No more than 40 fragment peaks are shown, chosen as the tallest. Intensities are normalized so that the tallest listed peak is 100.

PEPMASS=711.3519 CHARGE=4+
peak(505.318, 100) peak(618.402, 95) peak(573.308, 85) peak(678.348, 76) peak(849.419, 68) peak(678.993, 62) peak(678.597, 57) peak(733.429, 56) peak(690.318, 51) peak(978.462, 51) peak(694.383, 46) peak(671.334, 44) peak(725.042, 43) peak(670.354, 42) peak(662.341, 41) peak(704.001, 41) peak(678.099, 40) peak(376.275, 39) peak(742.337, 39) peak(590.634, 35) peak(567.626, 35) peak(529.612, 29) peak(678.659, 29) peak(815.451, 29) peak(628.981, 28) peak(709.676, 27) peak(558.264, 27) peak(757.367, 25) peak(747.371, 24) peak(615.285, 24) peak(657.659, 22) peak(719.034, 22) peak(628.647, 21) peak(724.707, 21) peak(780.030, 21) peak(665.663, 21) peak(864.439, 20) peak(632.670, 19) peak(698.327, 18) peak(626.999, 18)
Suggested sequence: [+229.1629]-VEDFEEHNK[+229.1629]NS[+79.9663]NQDIEK[+229.1629], high
PTMs: a TMT 6/10/11-plex tag on the N-terminus, a TMT 6/10/11-plex tag on K9, phosphorylation on S11 and a TMT 6/10/11-plex tag on K17 | Error: -0.2 ppm | Cleavages seen: 11 of 16 | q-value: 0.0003 | Taxon: Plasmodium falciparum
Peak labels:
y1 376.275
y2 505.318
y3 618.402
y4 733.429
y10²⁺ 864.439
y14³⁺ 757.367
b3 573.308
b5 849.419
b6 978.462
b7²⁺ 558.264
b8²⁺ 615.285
b9³⁺ 529.612
b10³⁺ 567.626
b14³⁺ 742.337
b15³⁺ 780.030
y10-H3PO4²⁺ 815.451

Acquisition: The sample under study is from Plasmodium falciparum 3D7. Recorded for this sample: strain: 3D7 DiCre PP7-HA:loxP; material: schizonts (saponin-lysed parasite pellet); medium: RPMI 1640 with Albumax II in human erythrocytes; extract: SMOAC phosphopeptide enrichment, basic reversed-phase fractionation; tmt channels: vehicle (DMSO) vs rapamycin-induced PP7 disruption, 5 each; fraction: fraction 4. Proteins were digested with trypsin. The instrument was Orbitrap Eclipse, and the fragmentation method was CID.